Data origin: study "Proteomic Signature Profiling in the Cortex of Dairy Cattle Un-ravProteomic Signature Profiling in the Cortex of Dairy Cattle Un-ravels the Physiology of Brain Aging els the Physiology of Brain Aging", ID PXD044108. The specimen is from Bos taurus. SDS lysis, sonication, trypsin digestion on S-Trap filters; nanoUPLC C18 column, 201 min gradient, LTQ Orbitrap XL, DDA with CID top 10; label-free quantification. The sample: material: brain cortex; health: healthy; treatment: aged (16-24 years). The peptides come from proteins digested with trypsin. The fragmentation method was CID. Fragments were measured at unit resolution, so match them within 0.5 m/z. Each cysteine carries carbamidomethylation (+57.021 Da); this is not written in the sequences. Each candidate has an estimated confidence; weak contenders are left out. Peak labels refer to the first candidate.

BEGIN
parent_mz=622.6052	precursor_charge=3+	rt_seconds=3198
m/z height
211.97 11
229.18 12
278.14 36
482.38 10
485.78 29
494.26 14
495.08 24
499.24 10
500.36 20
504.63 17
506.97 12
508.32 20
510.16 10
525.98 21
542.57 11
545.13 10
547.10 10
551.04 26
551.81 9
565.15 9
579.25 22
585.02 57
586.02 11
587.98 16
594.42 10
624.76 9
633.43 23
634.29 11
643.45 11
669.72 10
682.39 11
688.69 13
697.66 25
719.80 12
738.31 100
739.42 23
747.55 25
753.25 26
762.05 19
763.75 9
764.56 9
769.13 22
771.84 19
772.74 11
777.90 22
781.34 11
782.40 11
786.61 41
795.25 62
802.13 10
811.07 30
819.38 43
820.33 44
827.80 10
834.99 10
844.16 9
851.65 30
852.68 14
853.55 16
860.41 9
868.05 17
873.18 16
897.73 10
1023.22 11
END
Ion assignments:
- b2, 229.18
- y2, 278.14
- y4, 494.26
- y8^2, 495.08
- b8^2 or y12^3, 508.32
- y14^3, 585.02
- y10^2, 633.43
- y11^2, 697.66
- y6, 738.31
- y6 13C, 739.42
- y12^2, 762.05
- b13^2, 795.25
- y13^2, 819.38
- b14-H2O^2 or y7, 851.65
- b14^2 or b7-H2O, 860.41
Best candidate: NNDEKYNHIDESEMK
Estimated probability: 0.99
Modifications: none | Intensity explained: 40% | Bonds covered: 9 of 14 | Residues whose order the peaks leave open: Y6-N7, H8-I9, D10-E11, S12-E13, M14-K15